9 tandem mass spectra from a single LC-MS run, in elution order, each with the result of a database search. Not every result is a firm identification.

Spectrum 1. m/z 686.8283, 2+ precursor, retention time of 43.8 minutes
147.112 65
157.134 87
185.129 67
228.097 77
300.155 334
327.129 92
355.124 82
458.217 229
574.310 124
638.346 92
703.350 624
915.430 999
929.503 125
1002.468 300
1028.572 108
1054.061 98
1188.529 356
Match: IADASPDEGWK[Formyl]R (probable)
Ion assignments: 574.310 y4, 703.350 y5, 915.430 y7, 1002.468 y8, 1188.529 y10, 185.129 b2, 300.155 b3, 458.217 b5, 157.134 a2

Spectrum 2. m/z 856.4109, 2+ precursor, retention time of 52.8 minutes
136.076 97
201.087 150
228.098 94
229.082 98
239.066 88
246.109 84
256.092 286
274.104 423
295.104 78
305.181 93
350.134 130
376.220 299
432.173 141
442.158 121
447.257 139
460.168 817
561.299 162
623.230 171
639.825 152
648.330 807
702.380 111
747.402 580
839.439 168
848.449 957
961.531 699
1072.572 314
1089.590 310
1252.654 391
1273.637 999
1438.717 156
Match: [Carbamidomethyl]-DTGEYQLTVSNAAGTK (possible) / D[Carbamidomethyl]TGEYQLTVSNAAGTK (unlikely) / DTGE[Carbamidomethyl]YQLTVSNAAGTK (unlikely)
Ion assignments under the best match: 305.181 y3, 376.220 y4, 447.257 y5, 561.299 y6, 648.330 y7, 747.402 y8, 848.449 y9, 961.531 y10, 1089.590 y11, 1252.654 y12, 1438.717 y14, 274.104 b2, 460.168 b4, 623.230 b5, 1072.572 y11-NH3, 256.092 b2-H2O, 442.158 b4-H2O, 246.109 a2, 432.173 a4, 350.134 GEY internal, 136.076 imm(Y)

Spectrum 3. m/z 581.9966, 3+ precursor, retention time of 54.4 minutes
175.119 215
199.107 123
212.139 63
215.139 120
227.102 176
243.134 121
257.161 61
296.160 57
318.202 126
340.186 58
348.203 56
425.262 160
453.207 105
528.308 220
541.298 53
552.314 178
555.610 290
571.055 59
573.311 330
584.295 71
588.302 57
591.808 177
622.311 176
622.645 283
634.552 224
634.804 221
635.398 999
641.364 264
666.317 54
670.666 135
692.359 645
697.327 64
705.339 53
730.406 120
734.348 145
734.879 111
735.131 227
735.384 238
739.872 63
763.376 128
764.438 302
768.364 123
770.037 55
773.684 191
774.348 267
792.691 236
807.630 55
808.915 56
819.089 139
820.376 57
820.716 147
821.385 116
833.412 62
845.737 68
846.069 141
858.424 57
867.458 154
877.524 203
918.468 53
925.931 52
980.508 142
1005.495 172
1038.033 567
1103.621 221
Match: [Carbamidomethyl]-AKEIAAPELEPLHLR (possible) / AK[Carbamidomethyl]EIAAPELEPLHLR (unlikely)
Ion assignments under the best match: 175.119 y1, 425.262 y3, 635.398 y5, 318.202 y5^2, 764.438 y6, 877.524 y7, 1103.621 y9, 552.314 y9^2, 257.161 b2, 641.364 b6, 867.458 b8, 340.186 PEL internal, 348.203 PLH internal

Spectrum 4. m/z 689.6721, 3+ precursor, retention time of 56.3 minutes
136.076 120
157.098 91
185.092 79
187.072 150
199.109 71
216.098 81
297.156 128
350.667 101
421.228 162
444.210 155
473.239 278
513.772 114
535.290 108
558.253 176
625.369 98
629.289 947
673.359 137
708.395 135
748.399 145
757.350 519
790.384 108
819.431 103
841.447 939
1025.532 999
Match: [Carbamidomethyl]-VSAENAAGVGEPSPATVYYK (possible)
Ion assignments: 473.239 y3, 673.359 y5, 841.447 y7, 421.228 y7^2, 1025.532 y9, 157.098 b1, 444.210 b4, 558.253 b5, 629.289 b6, 757.350 b8, 297.156 b3-H2O, 185.092 PS internal, 187.072 GE internal, 136.076 imm(Y)

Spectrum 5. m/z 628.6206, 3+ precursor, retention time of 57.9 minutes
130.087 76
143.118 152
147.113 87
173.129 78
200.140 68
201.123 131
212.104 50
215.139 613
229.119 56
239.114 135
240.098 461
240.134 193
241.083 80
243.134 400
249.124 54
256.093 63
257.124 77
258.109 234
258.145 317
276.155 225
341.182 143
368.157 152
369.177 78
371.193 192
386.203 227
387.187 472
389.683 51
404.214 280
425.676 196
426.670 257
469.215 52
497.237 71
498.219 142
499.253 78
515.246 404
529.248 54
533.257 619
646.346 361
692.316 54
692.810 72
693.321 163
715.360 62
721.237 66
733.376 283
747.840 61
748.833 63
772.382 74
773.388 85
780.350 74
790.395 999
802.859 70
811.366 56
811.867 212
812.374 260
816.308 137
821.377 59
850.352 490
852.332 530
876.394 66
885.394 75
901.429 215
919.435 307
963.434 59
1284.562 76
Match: LEQQTDDLEGSLEQEK plus a sodium ion in place of a proton (+21.982 Da), site not determined (probable)
Ion assignments: 147.113 y1, 276.155 y2, 404.214 y3, 533.257 y4, 646.346 y5, 733.376 y6, 790.395 y7, 919.435 y8, 1284.562 y11, 243.134 b2, 371.193 b3, 499.253 b4, 852.332 b7, 130.087 y1-NH3, 258.145 y2-H2O, 386.203 y3-H2O, 387.187 y3-NH3, 515.246 y4-H2O, 715.360 y6-H2O, 772.382 y7-H2O, 901.429 y8-H2O, 215.139 a2, 173.129 SL-CO internal, 201.123 SL internal, 229.119 DL internal, 240.098 EQ-H2O internal, 257.124 QQ internal, 258.109 EQ internal

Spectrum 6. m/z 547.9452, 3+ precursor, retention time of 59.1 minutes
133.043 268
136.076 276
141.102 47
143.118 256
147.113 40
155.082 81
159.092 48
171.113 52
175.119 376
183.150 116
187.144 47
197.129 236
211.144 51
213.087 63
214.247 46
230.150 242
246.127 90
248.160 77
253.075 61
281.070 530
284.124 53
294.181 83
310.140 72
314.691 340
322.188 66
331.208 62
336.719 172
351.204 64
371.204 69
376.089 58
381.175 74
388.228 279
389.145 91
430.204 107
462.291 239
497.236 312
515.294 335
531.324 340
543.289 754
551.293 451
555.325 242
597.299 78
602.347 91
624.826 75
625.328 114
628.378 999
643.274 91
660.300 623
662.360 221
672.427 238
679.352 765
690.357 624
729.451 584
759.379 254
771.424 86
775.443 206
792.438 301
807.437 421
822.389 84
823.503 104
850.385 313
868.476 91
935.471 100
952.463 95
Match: [Carbamidomethyl]-RESIFC[Carbamidomethyl]IQYNVR (possible) / RE[Carbamidomethyl]SIFC[Carbamidomethyl]IQYNVR (unlikely)
Ion assignments under the best match: 175.119 y1, 388.228 y3, 551.293 y4, 679.352 y5, 792.438 y6, 952.463 y7, 430.204 b3, 543.289 b4, 690.357 b5, 850.385 b6, 371.204 y3-NH3, 515.294 a4, 662.360 a5, 822.389 a6, 133.043 imm(C(cam)), 136.076 imm(Y)

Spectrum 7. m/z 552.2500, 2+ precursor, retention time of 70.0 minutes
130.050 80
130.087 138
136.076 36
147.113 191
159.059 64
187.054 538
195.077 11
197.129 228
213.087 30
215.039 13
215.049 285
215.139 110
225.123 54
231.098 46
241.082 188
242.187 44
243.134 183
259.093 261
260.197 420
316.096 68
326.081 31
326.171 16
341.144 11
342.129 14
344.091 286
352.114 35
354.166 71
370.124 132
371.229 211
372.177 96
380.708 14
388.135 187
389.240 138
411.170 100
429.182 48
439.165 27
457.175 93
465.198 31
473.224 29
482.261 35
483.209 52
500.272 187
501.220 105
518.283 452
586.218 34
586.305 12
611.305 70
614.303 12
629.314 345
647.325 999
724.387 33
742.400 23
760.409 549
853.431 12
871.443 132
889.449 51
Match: C[Pyro-carbamidomethyl]AELEEELK (likely)
Ion assignments: 147.113 y1, 260.197 y2, 389.240 y3, 518.283 y4, 647.325 y5, 760.409 y6, 380.708 y6^2, 889.449 y7, 215.049 b2, 344.091 b3, 457.175 b4, 586.218 b5, 130.087 y1-NH3, 242.187 y2-H2O, 371.229 y3-H2O, 500.272 y4-H2O, 629.314 y5-H2O, 742.400 y6-H2O, 871.443 y7-H2O, 326.081 b3-H2O, 439.165 b4-H2O, 187.054 a2, 316.096 a3, 429.182 a4, 215.139 EL-CO internal, 225.123 EL-H2O internal, 231.098 EE-CO internal, 241.082 EE-H2O internal, 243.134 EL internal, 259.093 EE internal, 354.166 ELE-H2O internal, 370.124 EEE-H2O internal, 372.177 ELE internal, 388.135 EEE internal, 501.220 ELEE internal

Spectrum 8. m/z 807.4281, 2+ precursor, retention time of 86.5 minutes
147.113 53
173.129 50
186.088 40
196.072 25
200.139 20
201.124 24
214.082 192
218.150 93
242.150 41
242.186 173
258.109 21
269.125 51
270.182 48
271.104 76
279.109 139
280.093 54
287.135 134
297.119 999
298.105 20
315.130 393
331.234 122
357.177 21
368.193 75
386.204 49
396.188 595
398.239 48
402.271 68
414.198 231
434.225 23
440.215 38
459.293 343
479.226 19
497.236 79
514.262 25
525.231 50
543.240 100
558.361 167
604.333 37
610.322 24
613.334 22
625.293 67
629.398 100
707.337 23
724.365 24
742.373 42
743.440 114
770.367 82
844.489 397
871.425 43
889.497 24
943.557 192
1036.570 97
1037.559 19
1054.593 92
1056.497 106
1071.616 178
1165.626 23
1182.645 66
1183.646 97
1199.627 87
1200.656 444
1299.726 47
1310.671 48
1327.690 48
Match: [Formyl]-GQTVEQVTNAVGALAK (probable)
Ion assignments: 147.113 y1, 218.150 y2, 331.234 y3, 402.271 y4, 459.293 y5, 558.361 y6, 629.398 y7, 743.440 y8, 844.489 y9, 943.557 y10, 1071.616 y11, 1200.656 y12, 1299.726 y13, 214.082 b2, 315.130 b3, 414.198 b4, 543.240 b5, 770.367 b7, 1056.497 b10, 200.139 y2-H2O, 201.124 y2-NH3, 1054.593 y11-NH3, 1182.645 y12-H2O, 196.072 b2-H2O, 297.119 b3-H2O, 298.105 b3-NH3, 396.188 b4-H2O, 525.231 b5-H2O, 186.088 a2, 287.135 a3, 386.204 a4, 742.373 a7, 242.150 GAL internal, 258.109 EQ internal, 357.177 VEQ internal

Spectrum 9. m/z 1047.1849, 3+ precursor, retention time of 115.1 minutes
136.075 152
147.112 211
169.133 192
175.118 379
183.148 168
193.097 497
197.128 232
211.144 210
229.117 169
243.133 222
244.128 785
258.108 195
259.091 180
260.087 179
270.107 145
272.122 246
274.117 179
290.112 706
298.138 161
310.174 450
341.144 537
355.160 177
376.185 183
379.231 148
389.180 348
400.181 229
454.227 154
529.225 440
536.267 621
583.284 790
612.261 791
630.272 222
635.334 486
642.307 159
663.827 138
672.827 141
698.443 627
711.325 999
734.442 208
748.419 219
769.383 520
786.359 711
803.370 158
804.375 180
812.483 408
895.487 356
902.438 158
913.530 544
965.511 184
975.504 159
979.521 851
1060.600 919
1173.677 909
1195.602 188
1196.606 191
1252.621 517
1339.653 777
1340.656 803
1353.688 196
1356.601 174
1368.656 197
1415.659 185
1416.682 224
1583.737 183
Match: [Carbamidomethyl]-DVQETVGLPVVFEC[Carbamidomethyl]AVSGSEPISVSWYK (possible)
Ion assignments: 147.112 y1, 310.174 y2, 583.284 y4, 769.383 y6, 979.521 y8, 1195.602 y10, 1252.621 y11, 1339.653 y12, 272.122 b2, 400.181 b3, 529.225 b4, 630.272 b5, 786.359 b7, 612.261 b5-H2O, 711.325 b6-H2O, 244.128 a2, 376.185 VFE internal, 136.075 imm(Y), 1196.606 y10 isotope, 1340.656 y12 isotope

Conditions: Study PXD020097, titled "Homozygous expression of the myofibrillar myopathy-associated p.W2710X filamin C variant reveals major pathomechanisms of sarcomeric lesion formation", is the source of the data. The sample was taken from Mus musculus. Sample details: material: soleus muscle fiber sarcoplasm, laser-microdissected; extract: tryptic digest. Digestion protease: trypsin. The measurements were made on Q Exactive.